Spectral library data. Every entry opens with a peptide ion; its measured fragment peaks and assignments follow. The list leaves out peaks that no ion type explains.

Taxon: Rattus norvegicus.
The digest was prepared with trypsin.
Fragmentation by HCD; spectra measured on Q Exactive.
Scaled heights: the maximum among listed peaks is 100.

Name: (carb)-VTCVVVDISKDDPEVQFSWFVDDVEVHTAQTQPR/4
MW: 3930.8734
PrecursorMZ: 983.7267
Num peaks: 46
143.081 16 b1
159.092 25 imm W
226.118 18 b2-H2O
227.102 24 int(PE)
244.129 18 b2
272.171 19 y2
274.118 12 int(SW)
276.136 16 int(QF)
304.132 11 int(TCV)
326.170 12 int(PEV)
329.127 43 b3-H2O
347.138 54 b3
418.212 17 a4
421.187 13 int(FSW)
446.206 100 b4
454.230 13 int(PEVQ)
469.743 17 y8++
501.278 13 y4
545.275 67 b5
629.337 22 y5
633.338 11 y11++
644.349 20 b6
690.846 12 y12++
700.372 36 y6
748.358 19 y13++
797.895 28 y14++
801.420 59 y7
871.429 44 y15++
938.479 100 y8
964.477 27 y16++
964.972 38 y16++ isotope
999.465 25 y17-NH3++
1007.984 39 y17++
1037.548 39 y9
1081.521 30 y18++
1137.039 14 y19-NH3++
1166.591 51 y10
1265.666 22 y11
1299.623 10 b12-H2O
1308.136 15 y22++
1308.631 27 y22++ isotope
1317.636 52 b12
1380.682 23 y12
1495.710 47 y13
1543.722 22 b14
1594.784 24 y14
Confidence: 90%

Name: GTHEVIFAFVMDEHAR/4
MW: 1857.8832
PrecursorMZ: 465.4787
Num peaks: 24
175.119 19 y1
191.117 41 int(FA-CO)
219.113 35 int(FA)
219.148 41 int(FV-CO)
233.165 7 int(IF-CO)
246.155 12 y2
247.143 14 int(FV)
261.157 9 int(IF)
267.108 11 int(HE)
296.135 10 b3
366.182 15 int(FAF)
379.665 24 y6++
383.215 23 y3
425.177 43 b4
429.199 19 y7++
502.733 8 y8++
512.257 44 y4
524.245 46 b5
627.282 71 y5
637.328 22 b6
758.322 100 y6
784.394 8 b7
857.390 37 y7
1004.457 10 y8
Confidence: 99%

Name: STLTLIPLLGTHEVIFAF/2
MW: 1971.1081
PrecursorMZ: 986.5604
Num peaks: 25
166.086 15 y1
189.087 14 b2
219.112 24 y2-H2O
237.122 15 y2
284.160 39 b3-H2O
302.171 12 b3
310.212 24 int(LTL-H2O)
328.222 14 int(LTL)
385.207 100 b4-H2O
403.218 43 b4
425.177 16 int(GTHE)
488.308 17 a5
498.291 95 b5-H2O
516.302 40 b5
611.377 18 b6-H2O
619.357 24 int(PLLGTH)
862.454 11 y7
1343.736 68 y12
1344.738 70 y12 isotope
1376.778 10 b13
1456.823 10 y13
1457.829 14 b14-H2O
1475.847 14 b14
1476.842 16 b14 isotope
1588.938 13 b15
Confidence: 99%

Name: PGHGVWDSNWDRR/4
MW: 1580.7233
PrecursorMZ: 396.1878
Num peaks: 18
146.573 17 b3++
159.091 100 imm W
166.113 30 y2++
175.119 68 y1
292.138 15 b3
313.209 10 y2-H2O
321.165 5 a4
331.218 33 y2
349.160 62 b4
417.203 84 y6++
420.234 15 a5
429.218 14 y3-NH3
448.230 25 b5
466.206 9 y7-NH3++
474.716 67 y7++
567.755 65 y8++
615.295 12 y4-NH3
645.795 8 y10++
Confidence: 99%